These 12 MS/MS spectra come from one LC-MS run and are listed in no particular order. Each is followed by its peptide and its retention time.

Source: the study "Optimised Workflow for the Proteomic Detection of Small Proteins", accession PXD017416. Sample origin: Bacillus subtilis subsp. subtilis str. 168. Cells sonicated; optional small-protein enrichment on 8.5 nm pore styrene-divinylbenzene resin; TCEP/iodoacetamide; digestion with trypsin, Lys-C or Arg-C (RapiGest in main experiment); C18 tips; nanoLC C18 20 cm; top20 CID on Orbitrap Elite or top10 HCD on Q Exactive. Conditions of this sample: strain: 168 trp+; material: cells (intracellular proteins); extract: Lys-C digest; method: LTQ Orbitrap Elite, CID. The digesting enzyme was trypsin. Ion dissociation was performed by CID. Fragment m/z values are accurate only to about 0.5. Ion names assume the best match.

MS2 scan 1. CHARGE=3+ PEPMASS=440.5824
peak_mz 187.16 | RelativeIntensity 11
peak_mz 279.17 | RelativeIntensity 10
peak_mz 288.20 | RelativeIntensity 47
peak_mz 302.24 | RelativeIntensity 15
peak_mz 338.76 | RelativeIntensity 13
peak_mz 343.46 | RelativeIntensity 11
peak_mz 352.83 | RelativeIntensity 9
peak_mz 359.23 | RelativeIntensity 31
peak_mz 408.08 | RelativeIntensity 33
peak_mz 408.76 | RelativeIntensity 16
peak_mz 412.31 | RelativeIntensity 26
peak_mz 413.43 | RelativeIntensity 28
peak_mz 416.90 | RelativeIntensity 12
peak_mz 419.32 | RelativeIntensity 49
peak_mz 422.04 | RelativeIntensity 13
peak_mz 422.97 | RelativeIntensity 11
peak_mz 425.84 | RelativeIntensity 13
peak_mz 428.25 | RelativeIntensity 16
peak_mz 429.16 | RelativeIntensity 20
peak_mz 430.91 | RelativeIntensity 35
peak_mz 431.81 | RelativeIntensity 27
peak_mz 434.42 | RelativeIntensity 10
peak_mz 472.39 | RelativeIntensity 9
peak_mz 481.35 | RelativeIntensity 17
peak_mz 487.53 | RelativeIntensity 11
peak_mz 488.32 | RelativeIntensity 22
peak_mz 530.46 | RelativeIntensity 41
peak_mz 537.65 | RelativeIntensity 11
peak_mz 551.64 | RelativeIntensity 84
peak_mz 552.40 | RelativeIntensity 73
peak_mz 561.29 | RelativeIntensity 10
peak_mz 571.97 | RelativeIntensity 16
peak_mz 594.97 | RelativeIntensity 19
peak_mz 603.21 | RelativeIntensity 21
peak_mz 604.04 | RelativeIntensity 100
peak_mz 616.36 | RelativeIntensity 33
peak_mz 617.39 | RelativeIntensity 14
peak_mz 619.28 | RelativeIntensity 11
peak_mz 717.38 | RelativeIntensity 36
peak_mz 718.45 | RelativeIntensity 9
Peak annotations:
302.24 b5^2+
352.83 b6^2+
359.23 y3
408.76 y7^2+
416.90 b7^2+
472.39 b8-H2O^2+
481.35 b8^2+
488.32 y4
530.46 y9^2+
603.21 b5
604.04 y10^2+
616.36 y5
617.39 y5 13C
717.38 y6
718.45 y6 13C
Top hit: IM(ox)RSVTQEIVK - near certain
Retention time: 16.3 min

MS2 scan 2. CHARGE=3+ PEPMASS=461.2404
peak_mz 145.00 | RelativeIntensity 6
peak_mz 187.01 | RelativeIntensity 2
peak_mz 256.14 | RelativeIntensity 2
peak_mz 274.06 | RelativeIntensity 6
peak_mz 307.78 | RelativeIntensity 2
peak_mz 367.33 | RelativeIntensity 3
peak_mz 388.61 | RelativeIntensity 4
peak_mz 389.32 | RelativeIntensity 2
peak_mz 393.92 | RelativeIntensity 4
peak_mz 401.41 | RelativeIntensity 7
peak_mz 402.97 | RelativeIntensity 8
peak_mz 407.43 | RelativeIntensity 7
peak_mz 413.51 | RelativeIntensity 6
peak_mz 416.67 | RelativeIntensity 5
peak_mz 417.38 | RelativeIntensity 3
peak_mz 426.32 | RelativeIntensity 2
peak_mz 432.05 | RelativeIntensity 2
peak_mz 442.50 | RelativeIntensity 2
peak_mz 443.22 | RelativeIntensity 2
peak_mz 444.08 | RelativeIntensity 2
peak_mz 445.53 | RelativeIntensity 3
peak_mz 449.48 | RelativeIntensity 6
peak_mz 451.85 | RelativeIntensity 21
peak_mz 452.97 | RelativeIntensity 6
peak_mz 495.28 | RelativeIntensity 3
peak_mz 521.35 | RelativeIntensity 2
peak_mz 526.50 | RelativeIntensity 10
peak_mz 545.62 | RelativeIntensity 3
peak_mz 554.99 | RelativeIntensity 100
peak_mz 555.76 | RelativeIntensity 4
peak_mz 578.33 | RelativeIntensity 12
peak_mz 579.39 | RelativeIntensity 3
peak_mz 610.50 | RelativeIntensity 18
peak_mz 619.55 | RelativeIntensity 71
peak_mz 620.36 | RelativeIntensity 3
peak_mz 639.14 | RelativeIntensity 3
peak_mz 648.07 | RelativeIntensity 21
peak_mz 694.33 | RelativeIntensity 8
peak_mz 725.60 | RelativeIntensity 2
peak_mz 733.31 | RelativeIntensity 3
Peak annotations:
145.00 b2
256.14 b3-H2O
274.06 b3
402.97 b8^2+
521.35 y5
526.50 y10^2+
554.99 y11^2+
578.33 y6
579.39 y6 13C
610.50 y12-H2O^2+
619.55 y12^2+
648.07 y13^2+
Top hit: SGEGGRLFGSVTSK - near certain
Retention time: 21.5 min

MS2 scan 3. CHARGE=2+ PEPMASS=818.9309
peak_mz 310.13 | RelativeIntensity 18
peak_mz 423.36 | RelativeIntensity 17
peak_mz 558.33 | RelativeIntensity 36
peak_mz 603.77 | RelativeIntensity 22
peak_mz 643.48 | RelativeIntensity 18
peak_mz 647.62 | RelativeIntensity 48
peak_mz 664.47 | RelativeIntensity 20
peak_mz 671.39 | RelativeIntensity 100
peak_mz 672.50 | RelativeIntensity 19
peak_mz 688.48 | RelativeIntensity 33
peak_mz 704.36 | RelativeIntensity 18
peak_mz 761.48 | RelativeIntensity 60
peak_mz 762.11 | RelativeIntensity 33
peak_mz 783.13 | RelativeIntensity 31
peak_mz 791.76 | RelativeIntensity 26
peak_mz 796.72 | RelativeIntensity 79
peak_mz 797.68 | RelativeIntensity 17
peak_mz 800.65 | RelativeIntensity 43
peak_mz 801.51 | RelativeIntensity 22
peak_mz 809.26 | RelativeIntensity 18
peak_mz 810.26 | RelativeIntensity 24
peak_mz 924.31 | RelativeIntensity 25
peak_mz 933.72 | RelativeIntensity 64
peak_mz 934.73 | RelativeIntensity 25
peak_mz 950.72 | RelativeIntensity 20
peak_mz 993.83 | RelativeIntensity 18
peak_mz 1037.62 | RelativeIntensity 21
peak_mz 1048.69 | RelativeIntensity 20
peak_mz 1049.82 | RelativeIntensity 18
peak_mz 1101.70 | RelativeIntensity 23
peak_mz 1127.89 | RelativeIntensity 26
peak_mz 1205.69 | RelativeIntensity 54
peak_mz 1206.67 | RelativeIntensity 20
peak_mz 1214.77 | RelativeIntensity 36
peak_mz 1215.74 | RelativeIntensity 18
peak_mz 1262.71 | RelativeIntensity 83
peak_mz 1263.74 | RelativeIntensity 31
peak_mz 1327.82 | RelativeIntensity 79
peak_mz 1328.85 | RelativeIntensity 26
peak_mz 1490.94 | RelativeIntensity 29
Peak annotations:
310.13 y2
423.36 y3
647.62 y11^2+
664.47 y5
704.36 b7
761.48 y13^2+
810.26 precursor-H2O^2+
933.72 y7
934.73 y7 13C
1048.69 y8
1101.70 b10
1214.77 b11
1215.74 b11 13C
1327.82 b12
1328.85 b12 13C
1490.94 b13
Top hit: DVESSADIRQILYK - near certain
Retention time: 39.8 min

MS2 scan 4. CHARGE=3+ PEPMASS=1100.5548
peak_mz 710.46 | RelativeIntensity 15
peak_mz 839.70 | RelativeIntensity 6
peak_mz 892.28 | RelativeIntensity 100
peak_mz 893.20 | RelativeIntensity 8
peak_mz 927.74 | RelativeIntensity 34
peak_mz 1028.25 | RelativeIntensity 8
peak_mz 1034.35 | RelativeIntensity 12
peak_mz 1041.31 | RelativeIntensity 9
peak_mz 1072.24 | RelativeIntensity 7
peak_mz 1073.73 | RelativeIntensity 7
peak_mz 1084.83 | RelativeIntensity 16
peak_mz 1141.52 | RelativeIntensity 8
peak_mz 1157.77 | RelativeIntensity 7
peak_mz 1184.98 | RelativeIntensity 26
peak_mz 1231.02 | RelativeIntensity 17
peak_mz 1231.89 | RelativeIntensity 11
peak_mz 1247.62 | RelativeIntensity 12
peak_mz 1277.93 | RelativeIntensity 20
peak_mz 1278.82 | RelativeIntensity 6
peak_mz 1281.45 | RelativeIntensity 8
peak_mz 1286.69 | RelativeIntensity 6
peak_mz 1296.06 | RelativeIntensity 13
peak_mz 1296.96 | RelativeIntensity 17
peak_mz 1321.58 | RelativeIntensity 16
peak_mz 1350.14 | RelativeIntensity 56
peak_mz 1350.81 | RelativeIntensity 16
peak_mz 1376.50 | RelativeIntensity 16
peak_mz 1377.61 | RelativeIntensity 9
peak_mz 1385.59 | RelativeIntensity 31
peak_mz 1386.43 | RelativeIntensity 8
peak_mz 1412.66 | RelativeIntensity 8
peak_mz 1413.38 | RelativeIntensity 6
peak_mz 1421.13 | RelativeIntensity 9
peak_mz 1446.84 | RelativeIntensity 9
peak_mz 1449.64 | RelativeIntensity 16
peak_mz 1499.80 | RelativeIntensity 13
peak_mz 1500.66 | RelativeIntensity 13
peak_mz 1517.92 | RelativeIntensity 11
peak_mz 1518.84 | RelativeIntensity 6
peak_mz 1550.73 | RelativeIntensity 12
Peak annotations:
710.46 y6
839.70 y7
892.28 y15^2+
927.74 y16^2+
1041.31 y18^2+
1072.24 b21^2+
1084.83 y19^2+
1141.52 y20^2+
1184.98 y21^2+
1231.02 b24^2+
1277.93 y22^2+
1286.69 b25-H2O^2+
1296.06 b25^2+
1321.58 y23^2+
1350.14 y24^2+
1376.50 y25-H2O^2+
1385.59 y25^2+
1421.13 y26^2+
1446.84 b15
1449.64 y27^2+
1499.80 y28^2+ or b16-H2O
1517.92 b16
1550.73 y29^2+
Top hit: SITTGAAGSWSLSNLAPRMLQGNFEPGFYVK - near certain
Retention time: 56.6 min

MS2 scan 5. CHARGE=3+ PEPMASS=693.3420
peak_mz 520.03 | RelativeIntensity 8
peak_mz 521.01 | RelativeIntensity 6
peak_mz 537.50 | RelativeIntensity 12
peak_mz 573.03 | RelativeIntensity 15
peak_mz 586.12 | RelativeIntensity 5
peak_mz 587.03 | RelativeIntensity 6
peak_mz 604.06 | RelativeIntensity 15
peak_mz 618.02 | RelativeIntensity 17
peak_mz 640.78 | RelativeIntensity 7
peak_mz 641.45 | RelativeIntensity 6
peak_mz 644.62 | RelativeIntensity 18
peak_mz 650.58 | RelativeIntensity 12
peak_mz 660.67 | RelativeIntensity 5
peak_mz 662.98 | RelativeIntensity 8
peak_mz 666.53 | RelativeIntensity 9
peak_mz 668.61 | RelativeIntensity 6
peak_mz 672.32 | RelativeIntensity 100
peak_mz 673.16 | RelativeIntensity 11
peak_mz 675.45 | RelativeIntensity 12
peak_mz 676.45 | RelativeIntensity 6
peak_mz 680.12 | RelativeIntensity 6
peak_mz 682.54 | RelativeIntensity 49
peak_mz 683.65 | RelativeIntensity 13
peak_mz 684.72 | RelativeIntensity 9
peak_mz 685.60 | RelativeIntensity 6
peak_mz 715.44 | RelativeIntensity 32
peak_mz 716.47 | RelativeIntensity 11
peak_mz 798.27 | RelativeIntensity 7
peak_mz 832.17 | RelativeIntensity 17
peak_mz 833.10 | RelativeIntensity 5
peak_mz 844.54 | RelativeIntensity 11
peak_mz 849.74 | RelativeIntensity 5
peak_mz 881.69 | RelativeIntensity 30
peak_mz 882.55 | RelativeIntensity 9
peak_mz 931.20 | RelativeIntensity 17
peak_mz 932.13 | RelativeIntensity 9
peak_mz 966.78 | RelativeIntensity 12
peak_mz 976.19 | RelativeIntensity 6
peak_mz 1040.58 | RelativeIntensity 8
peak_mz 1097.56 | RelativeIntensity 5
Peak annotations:
520.03 y10^2+
618.02 b10^2+
640.78 y12^2+
682.54 b11^2+
715.44 y7
716.47 y7 13C
798.27 b6
832.17 b14^2+
844.54 y8
881.69 b15^2+
931.20 b16^2+
966.78 b17^2+
1040.58 b8
1097.56 b9
Top hit: M(ox)VERHEIEGHEPMAVVAK - near certain
Retention time: 18.6 min

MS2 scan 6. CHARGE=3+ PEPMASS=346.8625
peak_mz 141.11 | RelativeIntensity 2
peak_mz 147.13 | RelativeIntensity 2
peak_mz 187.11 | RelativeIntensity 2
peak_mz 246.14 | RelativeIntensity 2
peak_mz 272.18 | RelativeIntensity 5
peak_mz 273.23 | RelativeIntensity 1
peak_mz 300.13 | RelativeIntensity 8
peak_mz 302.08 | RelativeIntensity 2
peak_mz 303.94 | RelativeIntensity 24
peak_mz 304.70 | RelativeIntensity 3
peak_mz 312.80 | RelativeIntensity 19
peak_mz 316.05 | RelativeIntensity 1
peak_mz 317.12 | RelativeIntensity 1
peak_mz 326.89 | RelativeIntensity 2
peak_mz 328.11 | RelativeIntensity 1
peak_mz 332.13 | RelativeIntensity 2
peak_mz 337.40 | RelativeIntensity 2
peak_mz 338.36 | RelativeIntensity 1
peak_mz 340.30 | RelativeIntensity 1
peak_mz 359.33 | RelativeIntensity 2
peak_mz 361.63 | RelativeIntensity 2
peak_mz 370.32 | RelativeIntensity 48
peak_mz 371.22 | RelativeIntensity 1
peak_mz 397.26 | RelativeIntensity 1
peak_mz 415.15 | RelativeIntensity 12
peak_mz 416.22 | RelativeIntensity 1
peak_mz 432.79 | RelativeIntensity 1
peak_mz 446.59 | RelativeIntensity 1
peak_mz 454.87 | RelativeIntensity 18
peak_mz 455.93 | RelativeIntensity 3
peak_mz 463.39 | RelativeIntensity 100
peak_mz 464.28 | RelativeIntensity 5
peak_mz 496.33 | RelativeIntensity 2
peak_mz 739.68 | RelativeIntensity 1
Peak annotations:
300.13 b2
312.80 y5^2+
370.32 y6^2+
415.15 b3
416.22 b3 13C
463.39 y7^2+
496.33 y4
Top hit: IWDQHIVK - near certain
Retention time: 22.3 min

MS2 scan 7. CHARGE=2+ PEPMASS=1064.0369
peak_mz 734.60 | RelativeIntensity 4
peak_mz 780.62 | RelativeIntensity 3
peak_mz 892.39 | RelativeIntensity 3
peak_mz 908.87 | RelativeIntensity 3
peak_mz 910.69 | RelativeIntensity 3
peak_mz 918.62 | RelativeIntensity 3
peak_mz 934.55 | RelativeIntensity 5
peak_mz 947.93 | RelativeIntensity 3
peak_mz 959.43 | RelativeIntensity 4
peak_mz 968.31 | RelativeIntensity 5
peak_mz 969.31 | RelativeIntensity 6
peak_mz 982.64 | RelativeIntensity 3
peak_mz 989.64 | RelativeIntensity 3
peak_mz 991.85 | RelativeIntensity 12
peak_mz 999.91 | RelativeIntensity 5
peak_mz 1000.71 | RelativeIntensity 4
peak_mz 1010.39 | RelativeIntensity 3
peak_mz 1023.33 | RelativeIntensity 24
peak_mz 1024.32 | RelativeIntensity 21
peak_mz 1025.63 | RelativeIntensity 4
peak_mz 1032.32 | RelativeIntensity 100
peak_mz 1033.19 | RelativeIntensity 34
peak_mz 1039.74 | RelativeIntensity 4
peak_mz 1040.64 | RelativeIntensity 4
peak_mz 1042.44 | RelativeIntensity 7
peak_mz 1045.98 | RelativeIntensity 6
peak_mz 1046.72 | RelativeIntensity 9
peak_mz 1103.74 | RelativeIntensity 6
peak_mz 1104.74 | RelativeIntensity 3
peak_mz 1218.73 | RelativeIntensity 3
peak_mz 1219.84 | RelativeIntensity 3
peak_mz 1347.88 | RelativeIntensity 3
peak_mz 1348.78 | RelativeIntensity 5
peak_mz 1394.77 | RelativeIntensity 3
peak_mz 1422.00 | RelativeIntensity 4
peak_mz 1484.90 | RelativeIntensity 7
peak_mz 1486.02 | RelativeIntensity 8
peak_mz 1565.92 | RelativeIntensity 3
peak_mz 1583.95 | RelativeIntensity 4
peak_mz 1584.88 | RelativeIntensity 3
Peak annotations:
734.60 y6
780.62 b7
918.62 y8
989.64 y9
1103.74 y10
1104.74 y10 13C
1218.73 y11
1347.88 y12
1484.90 y13
1486.02 y13 13C
1565.92 y14-H2O
1583.95 y14
1584.88 y14 13C
Top hit: TNQTVVHEDNAAIRGM(ox)INK - near certain
Retention time: 17.1 min

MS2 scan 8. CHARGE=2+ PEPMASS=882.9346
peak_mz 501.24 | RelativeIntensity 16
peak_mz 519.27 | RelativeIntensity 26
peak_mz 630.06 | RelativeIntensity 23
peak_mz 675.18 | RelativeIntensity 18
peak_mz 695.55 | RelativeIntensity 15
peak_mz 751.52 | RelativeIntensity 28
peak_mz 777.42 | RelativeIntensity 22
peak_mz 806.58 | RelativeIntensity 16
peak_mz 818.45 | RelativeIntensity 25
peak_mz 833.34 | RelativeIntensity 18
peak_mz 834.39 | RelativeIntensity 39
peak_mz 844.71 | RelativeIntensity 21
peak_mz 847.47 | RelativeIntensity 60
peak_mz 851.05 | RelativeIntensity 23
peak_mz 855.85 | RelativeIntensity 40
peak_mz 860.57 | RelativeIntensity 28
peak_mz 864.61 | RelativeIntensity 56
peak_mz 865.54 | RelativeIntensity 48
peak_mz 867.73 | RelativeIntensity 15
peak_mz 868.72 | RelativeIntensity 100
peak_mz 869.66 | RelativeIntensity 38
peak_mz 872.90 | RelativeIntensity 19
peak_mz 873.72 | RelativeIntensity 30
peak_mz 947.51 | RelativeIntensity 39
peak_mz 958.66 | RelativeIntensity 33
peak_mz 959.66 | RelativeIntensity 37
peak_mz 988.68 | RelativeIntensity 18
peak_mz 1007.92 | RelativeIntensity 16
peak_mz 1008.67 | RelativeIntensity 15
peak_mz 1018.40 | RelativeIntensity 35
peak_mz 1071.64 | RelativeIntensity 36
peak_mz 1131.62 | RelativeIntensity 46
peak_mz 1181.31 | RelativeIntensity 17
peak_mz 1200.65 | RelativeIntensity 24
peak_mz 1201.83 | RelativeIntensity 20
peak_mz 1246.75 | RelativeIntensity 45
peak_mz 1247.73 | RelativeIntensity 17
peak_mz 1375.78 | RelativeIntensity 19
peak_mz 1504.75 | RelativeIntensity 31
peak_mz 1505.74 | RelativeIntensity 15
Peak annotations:
501.24 y4-H2O
519.27 y4
777.42 b6
818.45 y7
834.39 b7
873.72 precursor-H2O^2+
947.51 b8
988.68 y9
1018.40 b9
1131.62 b10
1246.75 b11
1247.73 b11 13C
1375.78 b12
1504.75 b13
1505.74 b13 13C
Top hit: RDNLMFGLALDEENK - near certain
Retention time: 44.5 min

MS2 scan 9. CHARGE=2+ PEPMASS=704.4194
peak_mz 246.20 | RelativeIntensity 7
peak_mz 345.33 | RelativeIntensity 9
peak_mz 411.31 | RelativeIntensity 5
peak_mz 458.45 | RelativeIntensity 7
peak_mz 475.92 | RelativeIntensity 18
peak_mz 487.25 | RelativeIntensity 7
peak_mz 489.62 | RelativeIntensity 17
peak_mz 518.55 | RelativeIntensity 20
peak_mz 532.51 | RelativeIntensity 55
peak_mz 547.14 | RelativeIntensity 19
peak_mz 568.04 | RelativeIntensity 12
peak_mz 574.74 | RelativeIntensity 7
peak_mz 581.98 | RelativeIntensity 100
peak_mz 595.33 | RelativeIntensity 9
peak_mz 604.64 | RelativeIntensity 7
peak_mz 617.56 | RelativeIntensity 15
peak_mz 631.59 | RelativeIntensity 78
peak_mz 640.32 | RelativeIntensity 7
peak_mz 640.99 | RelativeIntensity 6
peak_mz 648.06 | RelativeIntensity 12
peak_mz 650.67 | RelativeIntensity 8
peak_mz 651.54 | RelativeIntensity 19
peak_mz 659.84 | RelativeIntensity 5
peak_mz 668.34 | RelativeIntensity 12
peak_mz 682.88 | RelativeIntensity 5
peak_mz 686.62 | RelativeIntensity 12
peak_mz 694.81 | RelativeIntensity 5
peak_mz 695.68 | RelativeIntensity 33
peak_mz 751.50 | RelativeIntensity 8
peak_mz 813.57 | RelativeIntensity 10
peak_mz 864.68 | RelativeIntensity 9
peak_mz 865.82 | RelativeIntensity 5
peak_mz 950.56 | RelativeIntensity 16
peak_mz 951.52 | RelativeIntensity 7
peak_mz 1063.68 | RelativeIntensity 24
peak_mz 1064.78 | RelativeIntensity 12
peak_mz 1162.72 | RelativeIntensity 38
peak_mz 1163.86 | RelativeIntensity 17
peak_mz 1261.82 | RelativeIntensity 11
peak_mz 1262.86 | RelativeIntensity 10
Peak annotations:
246.20 y2
345.33 y3
458.45 y4
475.92 b8^2+
489.62 y8^2+
532.51 b9^2+
547.14 y9^2+
581.98 b10^2+
595.33 y5
604.64 y10^2+
631.59 b11^2+
648.06 y11^2+
695.68 precursor-H2O^2+
751.50 y6
813.57 b7
864.68 y7
865.82 y7 13C
950.56 b8
951.52 b8 13C
1063.68 b9
1064.78 b9 13C
1162.72 b10
1163.86 b10 13C
1261.82 b11
1262.86 b11 13C
Top hit: ISDDIIRHIVVK - near certain
Retention time: 34.1 min

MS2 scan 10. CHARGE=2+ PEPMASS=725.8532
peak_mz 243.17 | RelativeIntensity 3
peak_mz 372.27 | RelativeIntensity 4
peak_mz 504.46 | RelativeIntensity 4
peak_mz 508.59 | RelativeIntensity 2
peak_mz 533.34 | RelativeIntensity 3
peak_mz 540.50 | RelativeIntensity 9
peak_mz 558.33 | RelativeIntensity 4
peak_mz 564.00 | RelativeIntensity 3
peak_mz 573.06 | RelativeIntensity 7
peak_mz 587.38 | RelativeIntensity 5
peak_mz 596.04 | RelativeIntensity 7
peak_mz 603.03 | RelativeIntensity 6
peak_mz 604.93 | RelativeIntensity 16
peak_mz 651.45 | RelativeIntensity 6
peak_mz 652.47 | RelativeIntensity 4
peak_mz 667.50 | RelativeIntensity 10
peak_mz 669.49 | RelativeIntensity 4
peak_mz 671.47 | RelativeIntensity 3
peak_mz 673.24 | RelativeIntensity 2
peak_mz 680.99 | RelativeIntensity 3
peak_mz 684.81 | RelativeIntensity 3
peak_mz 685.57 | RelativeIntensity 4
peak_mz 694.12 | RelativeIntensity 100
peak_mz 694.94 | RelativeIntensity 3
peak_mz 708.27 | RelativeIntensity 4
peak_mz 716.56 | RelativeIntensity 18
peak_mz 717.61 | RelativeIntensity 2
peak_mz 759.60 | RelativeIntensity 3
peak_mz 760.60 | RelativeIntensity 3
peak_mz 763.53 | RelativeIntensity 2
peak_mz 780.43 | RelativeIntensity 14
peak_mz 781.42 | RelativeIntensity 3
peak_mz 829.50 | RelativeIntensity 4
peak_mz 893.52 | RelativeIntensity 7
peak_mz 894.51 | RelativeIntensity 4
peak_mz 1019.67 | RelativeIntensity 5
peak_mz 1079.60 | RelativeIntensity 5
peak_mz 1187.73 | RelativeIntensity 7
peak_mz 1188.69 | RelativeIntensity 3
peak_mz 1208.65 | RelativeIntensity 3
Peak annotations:
243.17 b2
372.27 b3
504.46 y4
540.50 y8^2+
558.33 b4
604.93 y9^2+
651.45 y5
669.49 y10^2+
671.47 b5
716.56 precursor-H2O^2+
780.43 y6
781.42 y6 13C
893.52 y7
894.51 y7 13C
1079.60 y8
1208.65 y9
Top hit: LEEWIEM(ox)SNRK - near certain
Retention time: 24.0 min

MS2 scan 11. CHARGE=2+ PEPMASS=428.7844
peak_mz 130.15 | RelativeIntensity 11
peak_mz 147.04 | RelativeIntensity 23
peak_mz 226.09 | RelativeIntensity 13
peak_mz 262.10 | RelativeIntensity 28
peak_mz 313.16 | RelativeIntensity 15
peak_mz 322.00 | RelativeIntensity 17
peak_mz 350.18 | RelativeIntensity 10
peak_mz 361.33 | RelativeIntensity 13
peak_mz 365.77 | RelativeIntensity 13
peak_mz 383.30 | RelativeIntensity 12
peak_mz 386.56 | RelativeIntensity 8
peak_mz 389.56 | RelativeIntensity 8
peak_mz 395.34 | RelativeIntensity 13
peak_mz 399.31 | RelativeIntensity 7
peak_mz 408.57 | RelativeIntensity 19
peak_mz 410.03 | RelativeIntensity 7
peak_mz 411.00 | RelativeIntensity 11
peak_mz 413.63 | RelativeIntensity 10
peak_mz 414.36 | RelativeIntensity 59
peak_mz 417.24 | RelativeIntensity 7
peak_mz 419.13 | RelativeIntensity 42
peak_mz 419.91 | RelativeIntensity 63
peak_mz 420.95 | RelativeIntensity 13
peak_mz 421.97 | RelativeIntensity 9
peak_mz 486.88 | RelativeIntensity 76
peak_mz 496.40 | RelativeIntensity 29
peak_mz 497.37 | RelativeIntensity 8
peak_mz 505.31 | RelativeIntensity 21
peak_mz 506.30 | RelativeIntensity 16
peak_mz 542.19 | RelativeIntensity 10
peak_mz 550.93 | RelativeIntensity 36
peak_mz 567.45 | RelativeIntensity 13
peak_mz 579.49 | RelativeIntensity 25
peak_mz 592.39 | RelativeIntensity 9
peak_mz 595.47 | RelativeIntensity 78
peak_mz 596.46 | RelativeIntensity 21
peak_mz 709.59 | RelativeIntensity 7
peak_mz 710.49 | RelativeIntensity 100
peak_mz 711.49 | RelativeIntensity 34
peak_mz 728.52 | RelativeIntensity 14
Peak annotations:
130.15 y1-NH3
147.04 y1
262.10 y2
361.33 y3
383.30 b3
419.91 precursor-H2O^2+
496.40 b4
497.37 b4 13C
567.45 a5
595.47 b5
596.46 b5 13C
710.49 b6
711.49 b6 13C
Top hit: RLILVDK - very likely
Retention time: 21.2 min

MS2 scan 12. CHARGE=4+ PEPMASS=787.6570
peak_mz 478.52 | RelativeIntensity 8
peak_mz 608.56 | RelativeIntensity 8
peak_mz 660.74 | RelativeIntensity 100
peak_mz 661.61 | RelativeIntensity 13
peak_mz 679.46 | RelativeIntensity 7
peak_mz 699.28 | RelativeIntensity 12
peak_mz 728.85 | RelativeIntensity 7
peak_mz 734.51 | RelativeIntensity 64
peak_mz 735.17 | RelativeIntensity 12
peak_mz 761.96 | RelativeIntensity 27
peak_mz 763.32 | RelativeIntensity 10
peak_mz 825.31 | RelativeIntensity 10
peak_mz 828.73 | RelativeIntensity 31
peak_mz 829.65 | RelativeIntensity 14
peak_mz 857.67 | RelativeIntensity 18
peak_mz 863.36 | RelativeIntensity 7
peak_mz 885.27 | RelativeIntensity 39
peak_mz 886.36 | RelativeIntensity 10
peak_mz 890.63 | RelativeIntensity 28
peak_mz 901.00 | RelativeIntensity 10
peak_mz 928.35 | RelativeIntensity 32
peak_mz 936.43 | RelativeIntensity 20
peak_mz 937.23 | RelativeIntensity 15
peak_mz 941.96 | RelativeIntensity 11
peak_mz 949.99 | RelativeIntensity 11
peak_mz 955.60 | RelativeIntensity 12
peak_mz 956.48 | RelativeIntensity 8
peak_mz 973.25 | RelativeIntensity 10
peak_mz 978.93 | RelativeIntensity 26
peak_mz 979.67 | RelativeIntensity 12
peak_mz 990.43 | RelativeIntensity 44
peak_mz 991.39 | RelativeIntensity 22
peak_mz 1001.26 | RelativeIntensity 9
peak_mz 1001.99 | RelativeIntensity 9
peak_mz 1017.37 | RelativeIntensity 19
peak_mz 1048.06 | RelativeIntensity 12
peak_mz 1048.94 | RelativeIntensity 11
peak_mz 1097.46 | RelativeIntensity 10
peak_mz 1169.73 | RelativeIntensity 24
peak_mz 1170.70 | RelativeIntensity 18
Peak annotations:
478.52 y8^2+
608.56 y5
660.74 y17^3+
679.46 y6
763.32 y13^2+
828.73 y14^2+
885.27 y15^2+
941.96 y16^2+
955.60 y8
956.48 y8 13C
990.43 y17^2+
1001.99 b17-H2O^2+
1097.46 b19^2+
1169.73 b10
1170.70 b10 13C
Top hit: VDSFLNHQIDPLLMQRIGDEFASRFAK - near certain
Retention time: 57.2 min